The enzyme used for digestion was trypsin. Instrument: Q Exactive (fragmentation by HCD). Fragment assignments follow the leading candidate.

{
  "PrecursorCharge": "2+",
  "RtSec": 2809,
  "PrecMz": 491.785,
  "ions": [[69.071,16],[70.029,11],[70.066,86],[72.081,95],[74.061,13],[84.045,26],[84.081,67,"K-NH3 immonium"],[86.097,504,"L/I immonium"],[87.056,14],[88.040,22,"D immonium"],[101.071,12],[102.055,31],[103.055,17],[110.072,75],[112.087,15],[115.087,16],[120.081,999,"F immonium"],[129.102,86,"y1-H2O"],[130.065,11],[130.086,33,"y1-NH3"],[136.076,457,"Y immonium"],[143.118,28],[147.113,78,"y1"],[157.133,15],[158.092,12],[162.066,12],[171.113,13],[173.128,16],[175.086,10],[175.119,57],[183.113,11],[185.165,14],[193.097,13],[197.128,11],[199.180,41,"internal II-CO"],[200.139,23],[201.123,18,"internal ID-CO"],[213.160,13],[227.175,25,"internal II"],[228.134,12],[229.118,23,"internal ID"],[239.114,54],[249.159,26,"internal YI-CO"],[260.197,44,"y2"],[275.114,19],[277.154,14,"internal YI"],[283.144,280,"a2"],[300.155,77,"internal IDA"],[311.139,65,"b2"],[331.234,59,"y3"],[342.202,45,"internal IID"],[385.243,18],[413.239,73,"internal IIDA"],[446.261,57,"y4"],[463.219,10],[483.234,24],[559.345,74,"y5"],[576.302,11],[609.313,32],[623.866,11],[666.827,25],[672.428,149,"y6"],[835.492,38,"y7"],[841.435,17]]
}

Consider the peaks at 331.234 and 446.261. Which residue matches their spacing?
Observed 115.027, residue mass 115.027, matched to aspartate (D).

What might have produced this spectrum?
1) FYIIDALK	very strong, 99%

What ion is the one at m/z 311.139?
Peak m/z 311.139 -> b2: the first 2 residues (FY), charge 1+.

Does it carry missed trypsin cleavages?
The peptide contains none.

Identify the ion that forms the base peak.
m/z 120.081 = F immonium; the immonium ion of phenylalanine.

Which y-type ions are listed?
y1, y2, y3, y4, y5, y6 and y7.